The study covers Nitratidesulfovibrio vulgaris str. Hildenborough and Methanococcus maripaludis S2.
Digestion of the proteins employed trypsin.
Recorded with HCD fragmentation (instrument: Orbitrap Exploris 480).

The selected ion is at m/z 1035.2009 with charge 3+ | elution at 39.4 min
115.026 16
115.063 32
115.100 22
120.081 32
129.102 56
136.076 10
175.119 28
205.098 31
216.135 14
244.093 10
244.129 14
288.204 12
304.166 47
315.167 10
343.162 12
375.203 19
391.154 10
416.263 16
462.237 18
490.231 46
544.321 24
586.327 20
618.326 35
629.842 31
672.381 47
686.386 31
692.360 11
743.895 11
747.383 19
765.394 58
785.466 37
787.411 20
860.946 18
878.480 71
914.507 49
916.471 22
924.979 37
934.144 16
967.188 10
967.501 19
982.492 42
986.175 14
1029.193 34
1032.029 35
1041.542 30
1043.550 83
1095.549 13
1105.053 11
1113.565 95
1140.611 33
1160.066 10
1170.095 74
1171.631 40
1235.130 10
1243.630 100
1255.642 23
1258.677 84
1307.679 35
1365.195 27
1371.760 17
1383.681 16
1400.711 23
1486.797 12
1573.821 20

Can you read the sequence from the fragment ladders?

The precursor sits at m/z 1035.2009 with charge 3+, so the neutral mass is 3102.581 Da.

y series (read from the C-terminus; start 19.018, water plus a proton):
y1 175.119: +156.101 = R
y2 288.204: +113.085 = L/I
y3 416.263: +128.059 = Q
y4 544.321: +128.058 = Q
y5 672.381: +128.060 = Q
y6 785.466: +113.085 = L/I
y7 914.507: +129.041 = E
y8 1043.550: +129.043 = E
y10 1258.677: +215.127 = a mass that would fit K + S
y11 1371.760: +113.083 = L/I
y12 1486.797: +115.037 = D
y13 1573.821: +87.024 = S
What remains between the final y ion and the whole peptide (MH+)? 1529.77 = a gap (residues unknown)

b series from the N-terminal end, starting value H+ (1.007):
b2 205.098: +204.091 = a mass that would fit F + G
b3 304.166: +99.068 = V
b4 375.203: +71.037 = A
b5 490.231: +115.028 = D
b6 618.326: +128.095 = K
b7 765.394: +147.068 = F
b8 878.480: +113.086 = L/I
b9 1041.542: +163.062 = Y
b10 1140.611: +99.069 = V
b11 1255.642: +115.031 = D

Between the cleavages of b 1255.642 and y 1573.821, by the precursor mass: 275.13 = a mass that would fit F + Q, or K + M(+15.99)

Combined: (204.091 Da)VADKFLYVD(275.13 Da)SDL(215.127 Da)EELQQQLR. These steps give only the mass of each gap. Mass does not tell L from I, so L stands for either.

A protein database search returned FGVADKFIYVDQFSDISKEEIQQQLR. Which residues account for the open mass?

204.091 = FG (calculated 204.090)
275.13 = QF (calculated 275.127)
215.127 = SK (calculated 215.127)
Its calculated mass is 3102.566 Da, and the precursor gives 3102.581.

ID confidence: 99%
Fragment assignments:
175.119,y1
288.204,y2
416.263,y3
544.321,y4
672.381,y5
785.466,y6
914.507,y7
1043.550,y8
586.327,y9 2+
1258.677,y10
629.842,y10 2+
1371.760,y11
686.386,y11 2+
1486.797,y12
743.895,y12 2+
1573.821,y13
787.411,y13 2+
860.946,y14 2+
924.979,y15 2+
982.492,y16 2+
1032.029,y17 2+
1113.565,y18 2+
1170.095,y19 2+
1243.630,y20 2+
1307.679,y21 2+
1365.195,y22 2+
1400.711,y23 2+
934.144,y23 3+
986.175,y25 3+
205.098,b2
304.166,b3
375.203,b4
490.231,b5
618.326,b6
765.394,b7
878.480,b8
1041.542,b9
1140.611,b10
1255.642,b11
1095.549,b19 2+
1160.066,b20 2+
916.471,y15-NH3 2+
1105.053,y18-NH3 2+
1235.130,y20-NH3 2+
747.383,b7-H2O
462.237,a5
1029.193,prec-H2O 3+
216.135,internal SK
244.093,internal DQ
244.129,internal DK
315.167,internal ADK
343.162,internal VDQ
120.081,Imm-F
136.076,Imm-Y